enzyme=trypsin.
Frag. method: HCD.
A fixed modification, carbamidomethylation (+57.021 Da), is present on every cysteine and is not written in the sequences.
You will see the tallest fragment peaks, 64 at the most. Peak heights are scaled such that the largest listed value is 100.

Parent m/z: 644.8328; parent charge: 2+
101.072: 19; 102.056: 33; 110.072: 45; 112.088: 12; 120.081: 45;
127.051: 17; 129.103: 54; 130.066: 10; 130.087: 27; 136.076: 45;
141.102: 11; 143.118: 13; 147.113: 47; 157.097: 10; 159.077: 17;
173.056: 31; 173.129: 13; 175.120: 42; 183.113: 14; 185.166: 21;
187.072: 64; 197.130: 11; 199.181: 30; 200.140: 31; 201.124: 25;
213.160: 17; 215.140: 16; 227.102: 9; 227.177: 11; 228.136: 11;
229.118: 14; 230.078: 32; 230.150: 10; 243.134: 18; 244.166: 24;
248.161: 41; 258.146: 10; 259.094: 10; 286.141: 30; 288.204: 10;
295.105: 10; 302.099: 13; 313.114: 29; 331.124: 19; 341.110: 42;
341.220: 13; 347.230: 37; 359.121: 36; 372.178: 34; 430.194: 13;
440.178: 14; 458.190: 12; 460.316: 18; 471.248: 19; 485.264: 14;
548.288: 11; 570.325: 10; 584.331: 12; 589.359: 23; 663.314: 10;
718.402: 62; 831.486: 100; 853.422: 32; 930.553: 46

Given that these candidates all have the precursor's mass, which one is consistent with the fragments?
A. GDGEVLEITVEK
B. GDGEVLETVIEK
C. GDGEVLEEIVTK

Selected: C, GDGEVLEEIVTK.

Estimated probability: 0.99
Fragment assignments: 102.056 = immonium E | 129.103 = y1-H2O | 130.087 = y1-NH3 | 147.113 = y1 | 173.056 = b2 | 230.078 = b3 | 230.150 = y2-H2O | 248.161 = y2 | 286.141 = internal GEV | 302.099 = internal DGE | 331.124 = a4 | 341.110 = b4-H2O | 347.230 = y3 | 359.121 = b4 | 372.178 = internal LEE | 430.194 = a5 | 440.178 = b5-H2O | 458.190 = b5 | 460.316 = y4 | 471.248 = internal EVLE | 485.264 = internal LEEI | 589.359 = y5 | 718.402 = y6 | 831.486 = y7 | 930.553 = y8